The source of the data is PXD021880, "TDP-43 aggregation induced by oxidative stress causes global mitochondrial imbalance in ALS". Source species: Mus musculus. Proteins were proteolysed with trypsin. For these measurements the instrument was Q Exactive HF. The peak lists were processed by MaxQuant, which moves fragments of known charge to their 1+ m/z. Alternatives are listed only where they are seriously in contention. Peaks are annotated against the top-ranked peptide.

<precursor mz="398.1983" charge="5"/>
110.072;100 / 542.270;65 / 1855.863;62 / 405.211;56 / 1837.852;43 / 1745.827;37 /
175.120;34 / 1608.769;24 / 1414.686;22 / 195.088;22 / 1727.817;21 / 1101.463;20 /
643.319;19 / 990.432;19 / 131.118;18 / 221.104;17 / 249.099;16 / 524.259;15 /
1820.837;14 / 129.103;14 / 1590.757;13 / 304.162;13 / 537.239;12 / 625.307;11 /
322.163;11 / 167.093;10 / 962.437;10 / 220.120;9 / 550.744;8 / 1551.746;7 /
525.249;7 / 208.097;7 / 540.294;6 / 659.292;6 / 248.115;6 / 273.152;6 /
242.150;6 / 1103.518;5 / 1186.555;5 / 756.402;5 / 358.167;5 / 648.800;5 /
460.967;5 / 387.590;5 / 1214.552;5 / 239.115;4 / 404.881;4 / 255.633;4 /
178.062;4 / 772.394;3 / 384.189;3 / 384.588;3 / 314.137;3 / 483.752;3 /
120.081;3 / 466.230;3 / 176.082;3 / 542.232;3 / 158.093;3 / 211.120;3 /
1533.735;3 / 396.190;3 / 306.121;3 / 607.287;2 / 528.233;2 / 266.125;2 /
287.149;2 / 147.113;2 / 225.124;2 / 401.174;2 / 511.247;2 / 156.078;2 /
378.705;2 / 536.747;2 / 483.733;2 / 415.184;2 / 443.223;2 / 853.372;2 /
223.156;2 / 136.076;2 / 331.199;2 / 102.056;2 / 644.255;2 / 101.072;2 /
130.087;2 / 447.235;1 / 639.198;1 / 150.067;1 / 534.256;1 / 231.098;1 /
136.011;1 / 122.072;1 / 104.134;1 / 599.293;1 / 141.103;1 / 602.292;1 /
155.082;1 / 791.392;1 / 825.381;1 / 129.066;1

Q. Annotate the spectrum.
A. 110.072 is imm. H, 542.270 is y4, 1855.863 is y15-18, 405.211 is y3, 1745.827 is y14, 175.120 is y1, 1608.769 is y13, 1414.686 is y11, 195.088 is int. HG, 1727.817 is y14-18, 643.319 is y5, 221.104 is int. TH-18, 524.259 is y4-18, 1590.757 is y13-18, 304.162 is y2, 322.163 is y5^2, 167.093 is int. HG-28, 1551.746 is y12, 525.249 is y4-17, 242.150 is b2, 756.402 is y6, 1214.552 is b10-17, 239.115 is int. TH, 404.881 is y9^3, 466.230 is b8^2, 158.093 is y1-17, 211.120 is int. TH-28, 1533.735 is y12-18, 607.287 is b10-18^2, 266.125 is int. QH, 287.149 is b5^2, 225.124 is b2-17, 378.705 is y6^2, 443.223 is y10^3, 136.076 is imm. Y, 102.056 is imm. E, 101.072 is imm. Q, 447.235 is y7^2, 231.098 is int. TE

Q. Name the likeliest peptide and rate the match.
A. LQHGHSDRYHLTHTER, firm

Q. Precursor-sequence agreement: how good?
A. The calculated value is m/z 398.1986, and the resulting error is -0.9 ppm.

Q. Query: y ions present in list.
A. y1, y2, y3, y4, y5, y6, y7, y9, y10, y11, y12, y13 and y14.

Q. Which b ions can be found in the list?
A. b2, b5 and b8.

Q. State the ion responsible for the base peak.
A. Ion imm. H is the peak at m/z 110.072: the immonium ion of histidine.